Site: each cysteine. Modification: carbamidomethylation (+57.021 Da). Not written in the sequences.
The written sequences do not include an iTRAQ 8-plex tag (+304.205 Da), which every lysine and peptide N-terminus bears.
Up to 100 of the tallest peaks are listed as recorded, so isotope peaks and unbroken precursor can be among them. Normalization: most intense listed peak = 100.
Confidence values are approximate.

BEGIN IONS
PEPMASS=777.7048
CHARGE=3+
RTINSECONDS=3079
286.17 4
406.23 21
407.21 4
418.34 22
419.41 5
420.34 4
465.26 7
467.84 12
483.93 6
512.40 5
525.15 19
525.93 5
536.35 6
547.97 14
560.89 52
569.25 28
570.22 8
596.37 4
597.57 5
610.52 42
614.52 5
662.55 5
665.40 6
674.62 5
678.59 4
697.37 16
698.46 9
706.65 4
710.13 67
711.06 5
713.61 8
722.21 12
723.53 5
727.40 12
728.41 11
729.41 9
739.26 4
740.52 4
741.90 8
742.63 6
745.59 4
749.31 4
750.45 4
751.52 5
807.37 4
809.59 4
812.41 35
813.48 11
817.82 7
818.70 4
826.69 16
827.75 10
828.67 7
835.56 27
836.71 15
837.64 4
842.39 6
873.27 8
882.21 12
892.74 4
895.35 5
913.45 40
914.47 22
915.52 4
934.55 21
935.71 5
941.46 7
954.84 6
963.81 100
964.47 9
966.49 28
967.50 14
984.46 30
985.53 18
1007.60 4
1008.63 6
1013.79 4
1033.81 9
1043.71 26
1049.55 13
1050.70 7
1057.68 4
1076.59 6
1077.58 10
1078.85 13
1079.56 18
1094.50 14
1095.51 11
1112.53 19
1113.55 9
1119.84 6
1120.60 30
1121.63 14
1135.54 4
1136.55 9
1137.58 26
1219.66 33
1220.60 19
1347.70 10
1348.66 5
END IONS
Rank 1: CAEGLVDAVQATDQYCAR
Reliability: high
PTMs: only the fixed ones
Error: -0.5 ppm
Bonds covered: 15 of 17
Source protein: Conserved oligomeric Golgi complex subunit 1 (Cog1, A0A8I6AFV4)
Location: 94-111
Stretches of unproven order: G4-L5, A17-R18
Assignments:
y(3) 406.23
y(4) 569.25
y(5) 697.37
y(6) 812.41
y(7) 913.45
y(8) 984.46
y(9) 1112.53
b(1) 465.26
b(2) 536.35
b(3) 665.40
b(5) 835.56
b(6) 934.55
b(7) 1049.55
b(8) 1120.60
b(8)++ 560.89
b(9) 1219.66
b(9)++ 610.52
b(10) 1347.70
b(11)++ 710.13
b(14)++ 882.21
b(15)++ 963.81
b(16)++ 1043.71
y(8)-H2O 966.49
y(9)-H2O 1094.50
y(9)-H2O++ 547.97
y(3) isotope 407.21
y(4) isotope 570.22
y(5) isotope 698.46
y(6) isotope 813.48
b(5) isotope 836.71
y(7) isotope 914.47
b(6) isotope 935.71
y(8)-H2O isotope 967.50
y(8) isotope 985.53
b(7) isotope 1050.70
y(9)-H2O isotope 1095.51
y(9) isotope 1113.55
b(8) isotope 1121.63
b(9) isotope 1220.60
b(10) isotope 1348.66

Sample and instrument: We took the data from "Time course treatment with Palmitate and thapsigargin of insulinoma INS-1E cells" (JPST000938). Organism(s): Rattus rattus. The sample: material: INS-1E insulinoma cells; strain: INS-1E. Proteins were subjected to digestion with trypsin. Precursors were fragmented using CID; instrument: LTQ Orbitrap Velos. Low-resolution MS/MS; allow 0.5 m/z on fragment masses.